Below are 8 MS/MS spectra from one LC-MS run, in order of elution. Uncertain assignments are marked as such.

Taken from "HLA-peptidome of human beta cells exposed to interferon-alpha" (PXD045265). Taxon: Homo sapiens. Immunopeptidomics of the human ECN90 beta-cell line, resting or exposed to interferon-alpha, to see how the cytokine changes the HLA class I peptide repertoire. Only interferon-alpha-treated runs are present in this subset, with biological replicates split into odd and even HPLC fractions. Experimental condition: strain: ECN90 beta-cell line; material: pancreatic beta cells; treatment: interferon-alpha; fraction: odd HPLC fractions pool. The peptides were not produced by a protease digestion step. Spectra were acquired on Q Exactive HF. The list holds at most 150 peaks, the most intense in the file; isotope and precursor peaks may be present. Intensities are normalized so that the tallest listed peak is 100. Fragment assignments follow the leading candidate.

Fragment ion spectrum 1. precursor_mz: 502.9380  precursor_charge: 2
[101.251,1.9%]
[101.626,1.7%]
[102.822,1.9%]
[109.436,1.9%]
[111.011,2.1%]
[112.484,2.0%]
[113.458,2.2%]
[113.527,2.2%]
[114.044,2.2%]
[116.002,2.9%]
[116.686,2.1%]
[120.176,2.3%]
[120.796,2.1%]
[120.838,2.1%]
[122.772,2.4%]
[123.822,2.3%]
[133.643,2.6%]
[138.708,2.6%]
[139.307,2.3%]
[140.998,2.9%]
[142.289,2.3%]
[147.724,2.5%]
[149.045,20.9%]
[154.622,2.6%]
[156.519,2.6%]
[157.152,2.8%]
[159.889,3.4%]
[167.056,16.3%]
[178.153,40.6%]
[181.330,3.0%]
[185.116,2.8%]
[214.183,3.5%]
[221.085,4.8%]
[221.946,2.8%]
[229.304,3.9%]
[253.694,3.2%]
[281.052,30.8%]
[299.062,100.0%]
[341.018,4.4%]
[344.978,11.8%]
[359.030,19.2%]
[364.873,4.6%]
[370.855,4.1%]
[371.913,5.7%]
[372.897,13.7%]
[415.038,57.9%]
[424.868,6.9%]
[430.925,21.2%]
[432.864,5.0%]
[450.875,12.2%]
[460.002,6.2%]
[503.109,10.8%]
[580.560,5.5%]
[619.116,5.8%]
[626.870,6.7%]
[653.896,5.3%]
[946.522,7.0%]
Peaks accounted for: no ion series assigned
Top hit: not identified

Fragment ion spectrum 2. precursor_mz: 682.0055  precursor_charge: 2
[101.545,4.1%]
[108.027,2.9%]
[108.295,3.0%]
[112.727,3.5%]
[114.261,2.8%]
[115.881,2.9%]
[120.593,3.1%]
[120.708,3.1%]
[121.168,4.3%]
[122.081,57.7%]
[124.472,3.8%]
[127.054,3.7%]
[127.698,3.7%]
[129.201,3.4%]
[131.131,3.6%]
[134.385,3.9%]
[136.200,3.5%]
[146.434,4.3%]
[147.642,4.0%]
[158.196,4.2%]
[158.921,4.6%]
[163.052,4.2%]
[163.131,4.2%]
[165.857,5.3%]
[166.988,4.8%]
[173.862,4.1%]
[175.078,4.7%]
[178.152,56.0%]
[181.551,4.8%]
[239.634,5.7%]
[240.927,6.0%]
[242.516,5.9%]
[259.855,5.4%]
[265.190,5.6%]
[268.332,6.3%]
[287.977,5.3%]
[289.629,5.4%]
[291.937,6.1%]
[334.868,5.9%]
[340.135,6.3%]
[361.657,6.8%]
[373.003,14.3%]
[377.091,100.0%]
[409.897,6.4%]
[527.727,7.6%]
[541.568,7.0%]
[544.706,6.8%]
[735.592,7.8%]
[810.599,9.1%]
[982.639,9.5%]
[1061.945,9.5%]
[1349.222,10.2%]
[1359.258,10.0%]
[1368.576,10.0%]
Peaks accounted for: no ion series assigned
Top hit: not identified

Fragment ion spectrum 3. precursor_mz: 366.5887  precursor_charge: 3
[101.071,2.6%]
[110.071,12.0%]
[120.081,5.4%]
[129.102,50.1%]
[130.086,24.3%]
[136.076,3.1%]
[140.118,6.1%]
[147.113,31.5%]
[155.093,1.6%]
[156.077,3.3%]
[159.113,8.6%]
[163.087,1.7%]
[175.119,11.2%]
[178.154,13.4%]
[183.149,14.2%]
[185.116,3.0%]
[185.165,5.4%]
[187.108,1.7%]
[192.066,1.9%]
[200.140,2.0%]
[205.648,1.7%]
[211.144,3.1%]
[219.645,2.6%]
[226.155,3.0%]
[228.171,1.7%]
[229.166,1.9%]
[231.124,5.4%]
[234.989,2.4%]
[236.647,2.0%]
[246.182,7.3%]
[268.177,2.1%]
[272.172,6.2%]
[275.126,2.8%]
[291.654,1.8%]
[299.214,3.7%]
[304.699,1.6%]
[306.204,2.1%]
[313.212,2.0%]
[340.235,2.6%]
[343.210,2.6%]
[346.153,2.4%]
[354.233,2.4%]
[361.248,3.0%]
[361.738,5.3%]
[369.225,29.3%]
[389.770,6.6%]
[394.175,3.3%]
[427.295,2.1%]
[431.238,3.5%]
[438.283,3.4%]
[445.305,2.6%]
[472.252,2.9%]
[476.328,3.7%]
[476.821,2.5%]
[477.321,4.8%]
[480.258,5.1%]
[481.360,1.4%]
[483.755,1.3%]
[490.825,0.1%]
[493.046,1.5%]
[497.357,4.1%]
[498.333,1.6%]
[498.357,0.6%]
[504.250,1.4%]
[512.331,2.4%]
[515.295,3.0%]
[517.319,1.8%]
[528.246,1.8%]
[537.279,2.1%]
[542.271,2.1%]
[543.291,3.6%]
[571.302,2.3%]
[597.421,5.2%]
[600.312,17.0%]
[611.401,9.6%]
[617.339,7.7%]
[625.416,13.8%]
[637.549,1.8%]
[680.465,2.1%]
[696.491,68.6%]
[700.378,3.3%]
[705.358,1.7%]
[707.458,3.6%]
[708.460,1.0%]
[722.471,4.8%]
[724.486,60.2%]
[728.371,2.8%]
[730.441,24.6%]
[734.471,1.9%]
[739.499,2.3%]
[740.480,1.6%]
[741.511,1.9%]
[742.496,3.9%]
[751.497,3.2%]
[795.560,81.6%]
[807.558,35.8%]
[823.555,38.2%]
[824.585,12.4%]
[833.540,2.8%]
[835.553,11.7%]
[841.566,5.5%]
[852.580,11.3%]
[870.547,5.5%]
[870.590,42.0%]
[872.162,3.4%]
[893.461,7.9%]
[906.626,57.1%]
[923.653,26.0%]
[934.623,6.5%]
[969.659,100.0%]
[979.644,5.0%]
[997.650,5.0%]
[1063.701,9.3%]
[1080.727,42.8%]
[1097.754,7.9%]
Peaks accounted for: y1-H2O 129.102; y1-NH3 130.086; y1 147.113; b2-NH3 211.144; b2 228.171; y2 246.182; b6-H2O++ 361.248; b6-NH3++ 361.738; b8++ 476.328; y8-NH3++ 476.821; b4 497.357; b4 iso1 498.357; int IRKN 512.331; b6-NH3 722.471; b6 739.499; y6-NH3 740.480; a7 824.585; b7-NH3 835.553; b7 852.580; y7 870.590; b8-NH3 934.623; y8 969.659; parent 1097.754
Top hit: KVIRKNLVK
Confidence: tentative
Could also be: KVIRKNIVK [tentative]

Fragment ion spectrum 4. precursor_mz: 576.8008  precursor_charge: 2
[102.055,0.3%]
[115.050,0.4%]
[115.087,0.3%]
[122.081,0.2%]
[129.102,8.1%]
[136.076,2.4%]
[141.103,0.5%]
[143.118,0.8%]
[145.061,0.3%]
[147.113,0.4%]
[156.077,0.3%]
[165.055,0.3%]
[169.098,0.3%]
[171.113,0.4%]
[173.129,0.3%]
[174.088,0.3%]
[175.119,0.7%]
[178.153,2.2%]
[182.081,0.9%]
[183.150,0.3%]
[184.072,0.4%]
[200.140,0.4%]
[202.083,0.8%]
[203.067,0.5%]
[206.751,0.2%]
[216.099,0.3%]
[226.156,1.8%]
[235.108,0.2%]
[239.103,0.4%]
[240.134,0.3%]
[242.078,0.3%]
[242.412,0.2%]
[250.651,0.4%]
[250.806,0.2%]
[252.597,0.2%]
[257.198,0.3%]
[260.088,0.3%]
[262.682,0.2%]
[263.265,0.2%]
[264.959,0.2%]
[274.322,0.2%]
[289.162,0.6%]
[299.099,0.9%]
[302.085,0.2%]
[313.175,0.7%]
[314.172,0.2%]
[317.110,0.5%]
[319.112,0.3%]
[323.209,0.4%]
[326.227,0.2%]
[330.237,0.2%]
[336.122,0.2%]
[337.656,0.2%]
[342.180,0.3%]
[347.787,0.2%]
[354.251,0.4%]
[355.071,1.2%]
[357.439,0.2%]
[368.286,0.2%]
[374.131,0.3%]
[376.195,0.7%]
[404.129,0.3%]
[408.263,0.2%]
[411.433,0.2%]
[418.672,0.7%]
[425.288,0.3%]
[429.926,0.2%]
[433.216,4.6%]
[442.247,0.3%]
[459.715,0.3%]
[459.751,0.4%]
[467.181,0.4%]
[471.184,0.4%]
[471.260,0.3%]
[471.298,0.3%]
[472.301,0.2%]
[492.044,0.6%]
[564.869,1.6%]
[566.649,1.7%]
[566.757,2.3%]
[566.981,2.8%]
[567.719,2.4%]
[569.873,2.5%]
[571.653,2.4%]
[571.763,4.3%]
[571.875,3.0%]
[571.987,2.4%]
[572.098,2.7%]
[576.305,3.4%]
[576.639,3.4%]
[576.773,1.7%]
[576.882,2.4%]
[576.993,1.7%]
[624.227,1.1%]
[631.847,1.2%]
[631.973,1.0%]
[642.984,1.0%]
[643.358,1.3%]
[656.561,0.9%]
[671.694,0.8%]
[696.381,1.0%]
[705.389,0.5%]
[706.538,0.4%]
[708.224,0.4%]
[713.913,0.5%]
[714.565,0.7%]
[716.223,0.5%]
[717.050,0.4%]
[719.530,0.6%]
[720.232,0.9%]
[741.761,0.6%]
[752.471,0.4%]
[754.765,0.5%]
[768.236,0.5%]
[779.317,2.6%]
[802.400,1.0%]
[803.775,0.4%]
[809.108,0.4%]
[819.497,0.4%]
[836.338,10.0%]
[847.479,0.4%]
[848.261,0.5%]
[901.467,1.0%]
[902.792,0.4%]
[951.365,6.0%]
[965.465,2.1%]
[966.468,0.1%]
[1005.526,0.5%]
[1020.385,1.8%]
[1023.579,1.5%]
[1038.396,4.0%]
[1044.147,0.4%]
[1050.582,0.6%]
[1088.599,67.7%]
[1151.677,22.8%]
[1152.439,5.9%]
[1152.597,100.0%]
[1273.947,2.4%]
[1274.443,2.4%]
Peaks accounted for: no ion series assigned
Top hit: no peptide assigned

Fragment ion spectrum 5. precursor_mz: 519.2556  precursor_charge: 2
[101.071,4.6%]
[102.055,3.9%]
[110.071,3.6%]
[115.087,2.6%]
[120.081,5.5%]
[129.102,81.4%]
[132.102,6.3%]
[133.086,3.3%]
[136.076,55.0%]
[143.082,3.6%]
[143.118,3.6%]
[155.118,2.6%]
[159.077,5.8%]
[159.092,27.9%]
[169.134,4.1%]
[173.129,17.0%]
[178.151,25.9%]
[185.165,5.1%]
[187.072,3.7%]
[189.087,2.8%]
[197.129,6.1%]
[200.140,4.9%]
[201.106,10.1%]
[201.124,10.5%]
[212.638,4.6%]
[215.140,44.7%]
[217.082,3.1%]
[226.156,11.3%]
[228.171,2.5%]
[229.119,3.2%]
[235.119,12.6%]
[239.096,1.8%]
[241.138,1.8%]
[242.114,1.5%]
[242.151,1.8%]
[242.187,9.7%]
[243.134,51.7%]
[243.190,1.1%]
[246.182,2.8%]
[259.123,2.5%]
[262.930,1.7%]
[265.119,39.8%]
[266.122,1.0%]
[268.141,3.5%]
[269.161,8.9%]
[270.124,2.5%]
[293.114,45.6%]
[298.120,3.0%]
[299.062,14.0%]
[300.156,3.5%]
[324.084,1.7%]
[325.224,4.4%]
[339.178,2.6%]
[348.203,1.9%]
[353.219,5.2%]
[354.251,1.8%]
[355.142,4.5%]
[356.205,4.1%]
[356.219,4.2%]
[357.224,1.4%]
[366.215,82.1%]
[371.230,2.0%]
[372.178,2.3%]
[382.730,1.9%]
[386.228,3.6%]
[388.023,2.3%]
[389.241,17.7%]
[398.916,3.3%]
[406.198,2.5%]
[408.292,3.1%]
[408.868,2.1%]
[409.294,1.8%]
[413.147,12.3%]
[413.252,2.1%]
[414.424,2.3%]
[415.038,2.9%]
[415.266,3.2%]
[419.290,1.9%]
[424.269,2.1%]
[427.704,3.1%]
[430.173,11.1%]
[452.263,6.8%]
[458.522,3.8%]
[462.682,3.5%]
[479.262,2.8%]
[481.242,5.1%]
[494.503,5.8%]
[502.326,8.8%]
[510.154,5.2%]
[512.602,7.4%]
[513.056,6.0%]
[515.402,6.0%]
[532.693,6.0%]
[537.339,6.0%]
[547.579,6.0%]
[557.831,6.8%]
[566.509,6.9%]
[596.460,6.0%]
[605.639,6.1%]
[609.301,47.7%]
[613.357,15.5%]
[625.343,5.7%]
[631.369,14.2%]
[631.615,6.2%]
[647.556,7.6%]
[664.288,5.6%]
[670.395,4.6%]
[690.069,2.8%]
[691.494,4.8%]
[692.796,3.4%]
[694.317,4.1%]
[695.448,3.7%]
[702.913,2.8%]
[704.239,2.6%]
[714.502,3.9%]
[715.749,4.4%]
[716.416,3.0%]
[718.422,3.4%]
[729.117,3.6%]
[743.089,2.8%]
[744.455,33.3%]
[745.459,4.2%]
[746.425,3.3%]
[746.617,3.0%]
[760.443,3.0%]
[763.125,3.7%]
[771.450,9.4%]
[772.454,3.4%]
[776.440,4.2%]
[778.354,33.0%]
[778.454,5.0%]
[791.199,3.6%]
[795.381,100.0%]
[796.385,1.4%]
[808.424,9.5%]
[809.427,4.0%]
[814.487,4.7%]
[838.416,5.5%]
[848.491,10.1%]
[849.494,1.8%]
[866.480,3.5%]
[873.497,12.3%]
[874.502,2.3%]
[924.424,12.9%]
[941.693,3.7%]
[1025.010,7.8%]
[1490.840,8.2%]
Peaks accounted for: immonium E 102.055; immonium H 110.071; y1 132.102; immonium W 159.092; a2 215.140; b2 243.134; y2 269.161; y3-H2O 348.203; y3 366.215; int WGAD 430.173; y4 481.242; y6 609.301; y7 795.381; y7 iso1 796.385; y8 924.424
Top hit: LEWGADPHI
Confidence: confident
Intensity explained: 31%
Protein's organism: Homo sapiens
Residues the ladder does not order: G4-A5

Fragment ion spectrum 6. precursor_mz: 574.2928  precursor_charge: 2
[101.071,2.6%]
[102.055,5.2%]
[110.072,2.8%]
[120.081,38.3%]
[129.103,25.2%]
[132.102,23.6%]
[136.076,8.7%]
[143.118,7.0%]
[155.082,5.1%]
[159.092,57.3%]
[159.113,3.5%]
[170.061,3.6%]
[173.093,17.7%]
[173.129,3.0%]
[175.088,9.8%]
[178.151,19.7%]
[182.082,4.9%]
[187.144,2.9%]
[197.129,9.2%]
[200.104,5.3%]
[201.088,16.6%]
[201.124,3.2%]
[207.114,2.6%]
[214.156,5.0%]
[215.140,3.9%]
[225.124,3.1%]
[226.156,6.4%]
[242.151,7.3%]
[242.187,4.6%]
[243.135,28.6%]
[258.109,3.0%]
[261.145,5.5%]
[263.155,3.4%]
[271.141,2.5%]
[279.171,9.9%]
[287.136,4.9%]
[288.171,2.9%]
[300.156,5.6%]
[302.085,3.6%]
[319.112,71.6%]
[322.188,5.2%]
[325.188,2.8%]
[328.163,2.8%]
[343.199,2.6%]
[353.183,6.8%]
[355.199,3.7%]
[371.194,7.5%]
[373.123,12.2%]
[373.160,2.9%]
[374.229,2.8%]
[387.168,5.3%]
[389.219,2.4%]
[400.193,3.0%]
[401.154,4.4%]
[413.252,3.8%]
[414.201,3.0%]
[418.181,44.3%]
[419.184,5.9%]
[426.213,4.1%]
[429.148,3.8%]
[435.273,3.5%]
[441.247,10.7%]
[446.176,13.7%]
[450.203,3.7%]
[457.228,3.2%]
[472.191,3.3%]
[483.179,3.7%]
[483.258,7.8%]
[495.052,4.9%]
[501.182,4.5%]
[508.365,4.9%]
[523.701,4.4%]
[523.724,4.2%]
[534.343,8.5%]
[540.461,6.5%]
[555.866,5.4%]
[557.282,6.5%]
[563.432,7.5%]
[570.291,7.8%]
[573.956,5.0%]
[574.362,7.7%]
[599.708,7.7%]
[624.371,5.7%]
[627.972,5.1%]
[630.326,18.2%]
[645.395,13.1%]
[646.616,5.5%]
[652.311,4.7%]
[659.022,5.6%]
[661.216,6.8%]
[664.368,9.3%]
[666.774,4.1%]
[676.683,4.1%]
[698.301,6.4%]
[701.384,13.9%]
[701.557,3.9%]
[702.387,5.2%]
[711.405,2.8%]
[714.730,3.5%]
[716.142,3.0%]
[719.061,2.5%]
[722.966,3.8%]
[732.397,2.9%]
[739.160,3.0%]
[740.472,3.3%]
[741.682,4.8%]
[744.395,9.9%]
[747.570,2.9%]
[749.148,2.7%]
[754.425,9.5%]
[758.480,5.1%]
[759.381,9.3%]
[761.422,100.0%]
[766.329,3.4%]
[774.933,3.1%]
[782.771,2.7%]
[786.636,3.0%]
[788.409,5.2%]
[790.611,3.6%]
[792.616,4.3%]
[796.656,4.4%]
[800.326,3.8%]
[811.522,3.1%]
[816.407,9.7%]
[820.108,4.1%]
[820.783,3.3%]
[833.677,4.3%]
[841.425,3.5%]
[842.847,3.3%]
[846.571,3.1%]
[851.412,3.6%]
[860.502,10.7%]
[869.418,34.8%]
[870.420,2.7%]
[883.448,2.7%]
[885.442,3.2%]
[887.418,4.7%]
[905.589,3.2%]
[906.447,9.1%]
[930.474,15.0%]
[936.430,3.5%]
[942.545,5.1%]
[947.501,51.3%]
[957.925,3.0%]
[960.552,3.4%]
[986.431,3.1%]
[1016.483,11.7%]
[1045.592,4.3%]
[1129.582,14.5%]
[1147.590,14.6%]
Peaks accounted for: immonium Q 101.071; immonium E 102.055; immonium F 120.081; y1 132.102; immonium W 159.092; a2 173.093; b2 201.088; y2 279.171; int PKE 355.199; b3 387.168; y3-H2O 389.219; int PKEQ 483.258; int PKEQF 630.326; y5 664.368; y6-NH3 744.395; y6 761.422; a7 841.425; b7-H2O 851.412; b7 869.418; b7 iso1 870.420; y7-NH3 930.474; y7 947.501; b8 1016.483
Top hit: AEWPKEQFI
Confidence: fairly confident
Intensity explained: 36%
Protein's organism: Homo sapiens
Residues the ladder does not order: A1-E2, K5-Q7

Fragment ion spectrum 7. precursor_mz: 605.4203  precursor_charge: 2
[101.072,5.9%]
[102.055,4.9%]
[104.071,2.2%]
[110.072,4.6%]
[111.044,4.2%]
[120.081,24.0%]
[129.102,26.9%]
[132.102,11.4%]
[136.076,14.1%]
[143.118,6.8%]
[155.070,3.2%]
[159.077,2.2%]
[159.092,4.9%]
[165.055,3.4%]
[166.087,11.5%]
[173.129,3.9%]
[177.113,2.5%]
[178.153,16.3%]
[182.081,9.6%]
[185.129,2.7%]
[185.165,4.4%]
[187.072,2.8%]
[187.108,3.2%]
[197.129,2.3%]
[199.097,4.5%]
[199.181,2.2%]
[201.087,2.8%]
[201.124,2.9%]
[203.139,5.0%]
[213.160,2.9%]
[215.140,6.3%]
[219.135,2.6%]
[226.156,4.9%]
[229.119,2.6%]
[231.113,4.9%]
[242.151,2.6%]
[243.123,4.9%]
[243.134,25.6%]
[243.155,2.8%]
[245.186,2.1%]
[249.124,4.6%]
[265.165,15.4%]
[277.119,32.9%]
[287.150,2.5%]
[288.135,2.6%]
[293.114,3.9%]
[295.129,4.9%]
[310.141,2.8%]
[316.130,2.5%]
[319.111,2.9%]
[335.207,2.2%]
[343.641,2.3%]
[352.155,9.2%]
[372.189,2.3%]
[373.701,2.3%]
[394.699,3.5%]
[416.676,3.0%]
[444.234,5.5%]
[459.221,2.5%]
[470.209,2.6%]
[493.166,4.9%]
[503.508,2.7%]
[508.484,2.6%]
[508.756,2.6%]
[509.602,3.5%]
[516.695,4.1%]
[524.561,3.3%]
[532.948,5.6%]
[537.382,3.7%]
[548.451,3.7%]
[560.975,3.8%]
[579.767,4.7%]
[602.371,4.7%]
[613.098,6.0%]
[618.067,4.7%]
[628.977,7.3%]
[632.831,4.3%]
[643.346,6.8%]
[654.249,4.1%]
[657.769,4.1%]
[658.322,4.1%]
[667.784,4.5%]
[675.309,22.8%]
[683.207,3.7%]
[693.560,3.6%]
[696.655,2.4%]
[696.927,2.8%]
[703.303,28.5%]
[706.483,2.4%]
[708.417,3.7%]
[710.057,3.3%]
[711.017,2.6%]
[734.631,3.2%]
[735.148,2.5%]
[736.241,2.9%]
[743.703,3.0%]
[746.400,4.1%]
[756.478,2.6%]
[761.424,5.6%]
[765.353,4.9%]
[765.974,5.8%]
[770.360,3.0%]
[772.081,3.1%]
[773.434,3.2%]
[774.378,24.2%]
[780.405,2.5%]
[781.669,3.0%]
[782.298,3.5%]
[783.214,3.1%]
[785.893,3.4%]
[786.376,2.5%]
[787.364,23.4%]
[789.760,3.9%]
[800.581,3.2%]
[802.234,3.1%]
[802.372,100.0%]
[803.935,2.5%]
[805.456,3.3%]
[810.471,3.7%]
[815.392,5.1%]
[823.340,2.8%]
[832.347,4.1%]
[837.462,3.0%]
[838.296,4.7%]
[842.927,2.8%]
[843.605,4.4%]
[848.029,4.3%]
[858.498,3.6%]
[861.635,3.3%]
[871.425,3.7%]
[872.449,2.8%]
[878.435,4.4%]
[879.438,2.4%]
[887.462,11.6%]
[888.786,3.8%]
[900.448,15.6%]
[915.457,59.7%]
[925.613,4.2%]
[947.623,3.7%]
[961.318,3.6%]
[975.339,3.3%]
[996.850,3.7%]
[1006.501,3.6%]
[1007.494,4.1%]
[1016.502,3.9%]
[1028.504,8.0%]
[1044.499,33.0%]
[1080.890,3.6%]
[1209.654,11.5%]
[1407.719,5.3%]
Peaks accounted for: no ion series assigned
Top hit: no peptide assigned

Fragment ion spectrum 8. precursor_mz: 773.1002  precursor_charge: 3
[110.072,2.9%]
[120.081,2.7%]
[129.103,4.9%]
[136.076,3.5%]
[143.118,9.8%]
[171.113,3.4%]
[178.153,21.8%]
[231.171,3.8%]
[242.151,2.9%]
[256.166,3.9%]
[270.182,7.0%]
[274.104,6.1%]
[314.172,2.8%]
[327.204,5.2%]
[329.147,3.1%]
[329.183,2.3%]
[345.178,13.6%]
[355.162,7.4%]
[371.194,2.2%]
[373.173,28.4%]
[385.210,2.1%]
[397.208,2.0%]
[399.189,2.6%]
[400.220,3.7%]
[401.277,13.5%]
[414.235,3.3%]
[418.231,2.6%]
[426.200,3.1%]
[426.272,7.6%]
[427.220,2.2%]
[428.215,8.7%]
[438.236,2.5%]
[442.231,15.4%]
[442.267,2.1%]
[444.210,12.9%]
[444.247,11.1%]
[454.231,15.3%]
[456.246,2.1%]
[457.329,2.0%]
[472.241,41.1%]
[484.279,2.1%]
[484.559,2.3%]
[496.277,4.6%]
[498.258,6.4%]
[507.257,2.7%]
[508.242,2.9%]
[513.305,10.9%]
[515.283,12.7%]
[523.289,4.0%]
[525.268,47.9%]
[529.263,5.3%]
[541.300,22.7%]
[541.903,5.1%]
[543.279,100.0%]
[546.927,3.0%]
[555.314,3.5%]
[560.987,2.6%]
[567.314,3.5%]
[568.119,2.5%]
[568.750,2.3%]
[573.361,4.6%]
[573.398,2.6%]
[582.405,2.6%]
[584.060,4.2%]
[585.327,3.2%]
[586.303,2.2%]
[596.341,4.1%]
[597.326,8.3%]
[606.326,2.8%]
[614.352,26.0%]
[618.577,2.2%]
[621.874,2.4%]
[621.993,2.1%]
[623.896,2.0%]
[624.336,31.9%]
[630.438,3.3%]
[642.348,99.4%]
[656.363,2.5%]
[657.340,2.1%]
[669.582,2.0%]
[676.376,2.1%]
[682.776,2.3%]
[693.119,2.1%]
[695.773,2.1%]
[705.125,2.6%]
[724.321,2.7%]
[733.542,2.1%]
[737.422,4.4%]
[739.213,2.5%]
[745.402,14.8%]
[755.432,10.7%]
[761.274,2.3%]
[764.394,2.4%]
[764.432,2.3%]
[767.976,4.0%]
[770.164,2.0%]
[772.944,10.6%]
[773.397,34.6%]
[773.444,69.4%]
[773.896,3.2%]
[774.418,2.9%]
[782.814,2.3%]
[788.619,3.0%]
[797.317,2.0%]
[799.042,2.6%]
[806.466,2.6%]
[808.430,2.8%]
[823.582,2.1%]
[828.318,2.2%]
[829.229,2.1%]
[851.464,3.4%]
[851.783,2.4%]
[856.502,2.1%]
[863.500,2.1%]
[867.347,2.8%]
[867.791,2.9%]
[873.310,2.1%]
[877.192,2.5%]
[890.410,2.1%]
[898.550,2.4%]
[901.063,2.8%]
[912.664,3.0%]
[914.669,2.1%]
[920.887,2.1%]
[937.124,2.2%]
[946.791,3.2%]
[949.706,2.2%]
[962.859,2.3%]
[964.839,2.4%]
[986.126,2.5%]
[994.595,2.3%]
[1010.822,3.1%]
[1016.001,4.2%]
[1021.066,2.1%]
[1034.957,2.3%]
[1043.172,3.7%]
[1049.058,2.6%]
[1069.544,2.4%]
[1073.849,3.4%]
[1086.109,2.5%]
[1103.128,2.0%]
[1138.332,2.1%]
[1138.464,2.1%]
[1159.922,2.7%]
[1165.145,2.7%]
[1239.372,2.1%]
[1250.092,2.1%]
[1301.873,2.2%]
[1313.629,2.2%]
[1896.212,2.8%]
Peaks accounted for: no ion series assigned
Top hit: unknown